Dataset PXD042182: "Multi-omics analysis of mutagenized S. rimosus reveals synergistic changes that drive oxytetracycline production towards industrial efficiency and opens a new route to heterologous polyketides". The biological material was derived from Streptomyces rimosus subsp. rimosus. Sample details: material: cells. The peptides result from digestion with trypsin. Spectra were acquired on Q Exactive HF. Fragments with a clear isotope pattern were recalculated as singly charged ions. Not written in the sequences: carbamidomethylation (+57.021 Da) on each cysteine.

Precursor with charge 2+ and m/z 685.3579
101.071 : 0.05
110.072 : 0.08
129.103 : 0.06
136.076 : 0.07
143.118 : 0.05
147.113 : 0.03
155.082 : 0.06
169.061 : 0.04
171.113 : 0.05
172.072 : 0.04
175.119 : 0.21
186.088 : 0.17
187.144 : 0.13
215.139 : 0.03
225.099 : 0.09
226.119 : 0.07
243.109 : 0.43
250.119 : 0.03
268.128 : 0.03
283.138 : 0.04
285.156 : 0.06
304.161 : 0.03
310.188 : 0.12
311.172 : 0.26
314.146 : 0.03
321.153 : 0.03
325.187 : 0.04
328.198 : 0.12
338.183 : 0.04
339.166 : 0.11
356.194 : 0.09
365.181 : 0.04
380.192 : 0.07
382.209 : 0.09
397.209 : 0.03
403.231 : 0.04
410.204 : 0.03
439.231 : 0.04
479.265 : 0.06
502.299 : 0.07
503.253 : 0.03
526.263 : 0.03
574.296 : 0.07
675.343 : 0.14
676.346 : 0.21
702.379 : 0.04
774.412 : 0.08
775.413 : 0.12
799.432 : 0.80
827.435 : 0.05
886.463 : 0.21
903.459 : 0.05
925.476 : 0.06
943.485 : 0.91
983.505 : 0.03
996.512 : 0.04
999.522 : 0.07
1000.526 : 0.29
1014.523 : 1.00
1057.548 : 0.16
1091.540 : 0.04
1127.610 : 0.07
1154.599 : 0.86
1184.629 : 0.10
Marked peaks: y1+ +R 175.119, y2+ +E 304.161, y3+ +V 403.231, y4+ +V 502.299, y6+ +AE 702.379, y7+ +P 799.432, y8+ +S 886.463, y9+ +G 943.485, y10+ +A 1014.523, y11+ +L 1127.610, y12+ +G 1184.629, b2+ +AN 186.088, b3+ +G 243.109, b4+ +L 356.194, y9-H2O+ 925.476, y10-H2O+ 996.512, b2-NH3+ 169.061, b3-H2O+ 225.099, b4-H2O+ 338.183, b4-NH3+ 339.166, b5-NH3+ 410.204, a4+ 328.198, precursor-H2O++ 676.346, int. GL-CO 143.118, int. GL 171.113, int. NG 172.072, int. NGL 285.156, int. PAEV 397.209
Candidates, best first:
* ANGLAGSPAEVVER - 0.99
Mods: none | Elemental formula: C57H96N18O21 | Calculated mass: 1368.6997 Da | Error: +1.1 ppm | Share of listed intensity explained: 59% | Bond coverage: 11 of 13 | Protein: Pyrimidine monooxygenase RutA (rutA, A0ABY3YWV0) | Taxon: Streptomyces rimosus | Observed mass: 1368.701 Da | Order not shown by the fragments: A1-N2, A9-E10